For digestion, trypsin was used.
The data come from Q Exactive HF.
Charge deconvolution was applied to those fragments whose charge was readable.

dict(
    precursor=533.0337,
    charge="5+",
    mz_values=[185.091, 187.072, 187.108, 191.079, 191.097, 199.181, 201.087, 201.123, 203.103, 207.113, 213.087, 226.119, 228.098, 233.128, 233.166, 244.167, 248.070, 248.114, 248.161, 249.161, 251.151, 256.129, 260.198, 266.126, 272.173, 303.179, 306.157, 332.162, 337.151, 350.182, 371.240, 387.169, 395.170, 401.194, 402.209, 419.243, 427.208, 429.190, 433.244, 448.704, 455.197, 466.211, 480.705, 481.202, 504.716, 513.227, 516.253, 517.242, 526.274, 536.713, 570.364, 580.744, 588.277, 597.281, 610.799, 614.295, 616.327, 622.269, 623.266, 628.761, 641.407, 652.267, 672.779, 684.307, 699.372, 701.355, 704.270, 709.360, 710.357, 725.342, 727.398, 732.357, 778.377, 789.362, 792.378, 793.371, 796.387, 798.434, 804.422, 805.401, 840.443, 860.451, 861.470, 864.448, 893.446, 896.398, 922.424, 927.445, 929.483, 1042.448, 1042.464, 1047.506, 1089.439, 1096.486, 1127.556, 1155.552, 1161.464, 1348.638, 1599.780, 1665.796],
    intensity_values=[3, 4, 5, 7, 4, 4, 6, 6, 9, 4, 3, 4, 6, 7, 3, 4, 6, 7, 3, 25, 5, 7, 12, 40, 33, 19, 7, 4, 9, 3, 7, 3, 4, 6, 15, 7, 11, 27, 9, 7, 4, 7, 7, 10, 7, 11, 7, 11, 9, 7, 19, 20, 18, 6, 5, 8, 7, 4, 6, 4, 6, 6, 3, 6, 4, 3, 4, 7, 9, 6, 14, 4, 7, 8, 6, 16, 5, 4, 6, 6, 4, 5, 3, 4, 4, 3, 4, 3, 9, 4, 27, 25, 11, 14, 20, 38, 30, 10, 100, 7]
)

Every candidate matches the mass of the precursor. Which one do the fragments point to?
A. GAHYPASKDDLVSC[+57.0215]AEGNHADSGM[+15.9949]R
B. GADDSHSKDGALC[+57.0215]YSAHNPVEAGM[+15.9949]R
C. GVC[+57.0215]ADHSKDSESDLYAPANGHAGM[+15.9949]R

GAHYPASKDDLVSC[+57.0215]AEGNHADSGM[+15.9949]R, choice A. Tally of matched b and y ions: 14 for A, 0 for B and 0 for C.

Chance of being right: 99%
Fragment ions:
266.126 → b3
1155.552 → b11
429.190 → b4
1042.464 → b10
1127.556 → a11
580.744 → y11++
588.277 → y6-CH4SO
402.209 → y4-CH4SO
1096.486 → y11-CH4SO
1089.439 → y10
517.242 → y5-CH4SO
513.227 → b10-NH3++
248.114 → b3-H2O
448.704 → y9-CH4SO++
536.713 → y10-NH3++
466.211 → y4
480.705 → y9++
256.129 → internal PAS
597.281 → b6
652.267 → y6
401.194 → a4
684.307 → b7
704.270 → y13++
332.162 → internal YPA
395.170 → y7++
927.445 → b9
896.398 → y9-CH4SO